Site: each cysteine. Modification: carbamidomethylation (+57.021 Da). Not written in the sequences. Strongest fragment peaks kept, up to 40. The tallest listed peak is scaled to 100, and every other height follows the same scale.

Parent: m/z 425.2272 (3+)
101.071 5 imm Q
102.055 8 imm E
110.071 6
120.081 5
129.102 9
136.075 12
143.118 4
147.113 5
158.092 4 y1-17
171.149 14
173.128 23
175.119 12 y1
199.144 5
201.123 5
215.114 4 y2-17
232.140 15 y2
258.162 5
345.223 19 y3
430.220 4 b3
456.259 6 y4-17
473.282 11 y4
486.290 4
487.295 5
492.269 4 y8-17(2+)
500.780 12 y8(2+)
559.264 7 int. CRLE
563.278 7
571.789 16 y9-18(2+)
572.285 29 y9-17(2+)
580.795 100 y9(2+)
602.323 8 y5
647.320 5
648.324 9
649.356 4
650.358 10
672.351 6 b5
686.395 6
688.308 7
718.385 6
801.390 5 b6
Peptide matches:
* ICRLEEQLGR [0.99]
PTMs: only the fixed ones
Molecular formula: C52H92N18O17S
Precursor mass error: -0.8 ppm
Bond coverage: 8 of 9
Protein match: Coronin-1B (CORO1B, Q9BR76)
Location: 474-483
Protein's organism: Homo sapiens
Precursor neutral mass: 1272.660 Da
Order taken from the database: L4-E5

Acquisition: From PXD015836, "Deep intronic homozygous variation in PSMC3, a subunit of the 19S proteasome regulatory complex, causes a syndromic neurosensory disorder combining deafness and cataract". The sample comes from Homo sapiens. Experimental condition: material: skin fibroblasts; treatment: anti-PSMC3 immunoprecipitation. Source instrument: Q Exactive.